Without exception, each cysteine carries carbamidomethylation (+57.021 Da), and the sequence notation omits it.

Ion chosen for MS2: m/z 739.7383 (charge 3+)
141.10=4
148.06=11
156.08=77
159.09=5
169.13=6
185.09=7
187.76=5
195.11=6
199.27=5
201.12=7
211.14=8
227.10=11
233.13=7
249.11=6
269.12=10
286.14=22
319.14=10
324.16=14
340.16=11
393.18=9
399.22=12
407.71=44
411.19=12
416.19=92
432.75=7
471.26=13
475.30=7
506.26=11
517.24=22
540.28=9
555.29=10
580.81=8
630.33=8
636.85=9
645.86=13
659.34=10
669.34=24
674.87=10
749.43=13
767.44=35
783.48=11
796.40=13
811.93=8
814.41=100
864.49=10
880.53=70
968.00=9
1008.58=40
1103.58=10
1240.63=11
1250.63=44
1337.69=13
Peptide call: LPSNQKVIPPESLPSLTPYH
Reliability: almost certain
Not ruled out: none close
Formula: C102H161N25O30
Calculated mass: 2216.1841 Da
Share of listed intensity explained: 70%
Cleavages seen: 12 of 19
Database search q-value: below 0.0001
Assigned peaks:
814.41,y7
416.19,y3
156.08,y1
880.53,b8
407.71,y7(2+)
767.44,b7
669.34,y12(2+)
517.24,y4
324.16,internal PPE
1337.69,y12
749.43,b7-H2O
645.86,b12(2+)
796.40,y7-H2O
399.22,internal PSLT
411.19,internal PPES
227.10,internal PE
1240.63,y11
555.29,internal PSNQK
659.34,internal PSLTPY
319.14,y2
540.28,b5
636.85,b12-H2O(2+)
211.14,b2
630.33,y5
185.09,internal PS
201.12,internal SL
195.11,internal PP

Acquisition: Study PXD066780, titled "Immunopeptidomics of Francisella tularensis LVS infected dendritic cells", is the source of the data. Measurement was carried out with no protease digestion. Mass spectrometer: Q Exactive.